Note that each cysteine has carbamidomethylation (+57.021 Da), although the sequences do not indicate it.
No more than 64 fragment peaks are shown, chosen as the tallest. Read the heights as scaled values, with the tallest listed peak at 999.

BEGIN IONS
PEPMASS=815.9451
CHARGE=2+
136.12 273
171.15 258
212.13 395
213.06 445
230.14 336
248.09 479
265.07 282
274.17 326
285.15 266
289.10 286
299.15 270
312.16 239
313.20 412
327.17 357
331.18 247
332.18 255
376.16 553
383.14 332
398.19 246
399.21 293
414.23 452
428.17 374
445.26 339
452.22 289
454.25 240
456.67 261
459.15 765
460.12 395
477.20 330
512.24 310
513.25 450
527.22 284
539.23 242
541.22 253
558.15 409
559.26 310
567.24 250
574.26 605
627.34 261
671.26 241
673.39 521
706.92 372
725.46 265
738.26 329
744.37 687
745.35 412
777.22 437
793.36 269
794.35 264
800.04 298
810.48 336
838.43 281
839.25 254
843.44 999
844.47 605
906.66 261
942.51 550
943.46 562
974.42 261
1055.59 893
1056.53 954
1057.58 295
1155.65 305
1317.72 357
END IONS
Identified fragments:
* 331.18 = y3 +LAK
* 445.26 = y4 +N
* 574.26 = y5 +E
* 673.39 = y6 +V
* 744.37 = y7 +A
* 843.44 = y8 +V
* 942.51 = y9 +V
* 1055.59 = y10 +L
* 248.09 = b2 +SC
* 376.16 = b3 +Q
* 477.20 = b4 +T
* 313.20 = y3-H2O
* 459.15 = b4-H2O
* 558.15 = b5-H2O
* 671.26 = b6-H2O
* 745.35 = y7 13C
* 844.47 = y8 13C
Candidates, best first:
1. SCQTVLVVAVENLAK, probability 0.99
Modified residues: only the fixed ones
Chemical formula: C70H123N19O23S
Precursor error: -0.2 ppm
Intensity explained: 37%
Bonds covered: 11 of 14
Protein's organism: Trichodesmium erythraeum
Order not fixed by the main ion series: S1-C2, L13-K15

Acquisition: Taxon: Trichodesmium erythraeum IMS101. Recorded for this sample: strain: IMS101. Digestion protease: trypsin. The mass spectrometer was Orbitrap Fusion. The fragment scans are low resolution (about ±0.5 m/z).